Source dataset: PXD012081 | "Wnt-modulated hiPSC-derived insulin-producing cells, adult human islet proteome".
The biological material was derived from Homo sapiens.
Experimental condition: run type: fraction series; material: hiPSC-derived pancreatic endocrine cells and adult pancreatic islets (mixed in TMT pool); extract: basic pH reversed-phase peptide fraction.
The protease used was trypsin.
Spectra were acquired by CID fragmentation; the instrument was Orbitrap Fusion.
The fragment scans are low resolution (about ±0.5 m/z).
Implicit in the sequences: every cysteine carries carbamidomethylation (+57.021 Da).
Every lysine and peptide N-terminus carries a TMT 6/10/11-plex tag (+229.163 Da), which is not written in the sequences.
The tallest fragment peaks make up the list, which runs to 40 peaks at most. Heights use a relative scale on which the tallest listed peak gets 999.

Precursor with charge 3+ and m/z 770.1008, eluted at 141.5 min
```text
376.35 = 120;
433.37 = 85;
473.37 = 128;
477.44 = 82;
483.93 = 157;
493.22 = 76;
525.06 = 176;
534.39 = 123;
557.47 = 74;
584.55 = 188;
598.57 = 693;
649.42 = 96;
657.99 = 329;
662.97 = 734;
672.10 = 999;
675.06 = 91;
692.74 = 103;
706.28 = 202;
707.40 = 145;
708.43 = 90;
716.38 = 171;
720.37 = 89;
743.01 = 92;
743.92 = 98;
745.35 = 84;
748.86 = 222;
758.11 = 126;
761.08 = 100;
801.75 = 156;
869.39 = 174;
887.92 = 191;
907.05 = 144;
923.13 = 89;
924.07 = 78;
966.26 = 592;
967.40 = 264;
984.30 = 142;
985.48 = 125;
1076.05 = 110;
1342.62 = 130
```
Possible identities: {"KIYANFFPYGDASK": "very strong"}
Modified residues: only the fixed ones
Precursor error: -2.9 ppm
Share of listed intensity explained: 63%
Precursor neutral mass: 2307.281 Da
Stretches of unproven order: K1-N5, A12-S13
Fragment assignments: b7++ = 672.10, b7-H2O++ = 662.97, b6++ = 598.57, y7 = 966.26, y7 isotope = 967.40, y5 = 706.28, b11++ = 887.92, b5++ = 525.06, y6 = 869.39, y7++ = 483.93, b9++ = 801.75, b7 = 1342.62, y3 = 534.39, y1 = 376.35, y4 = 649.42, b8++ = 720.37, y8++ = 557.47